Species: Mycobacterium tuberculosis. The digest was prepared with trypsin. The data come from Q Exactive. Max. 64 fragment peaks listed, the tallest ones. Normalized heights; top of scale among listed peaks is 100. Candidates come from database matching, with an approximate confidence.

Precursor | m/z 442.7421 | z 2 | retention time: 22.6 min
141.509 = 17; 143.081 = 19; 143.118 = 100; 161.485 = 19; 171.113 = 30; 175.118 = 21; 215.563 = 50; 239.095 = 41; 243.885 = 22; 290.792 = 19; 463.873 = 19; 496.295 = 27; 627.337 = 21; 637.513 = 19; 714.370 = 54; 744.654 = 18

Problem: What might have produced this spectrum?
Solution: GLSMAHLR, 0.99

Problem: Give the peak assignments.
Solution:
y1	175.118
y4	496.295
y5	627.337
y6	714.370
b2	171.113
a2	143.118

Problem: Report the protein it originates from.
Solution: Phenylalanine--tRNA ligase alpha subunit (pheS, P9WFU3), residues 224 to 231.

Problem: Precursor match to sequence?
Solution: The expected m/z is 442.7422, making the error -0.2 ppm.

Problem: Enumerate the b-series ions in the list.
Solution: b2.

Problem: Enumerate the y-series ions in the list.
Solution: y1, y4, y5 and y6.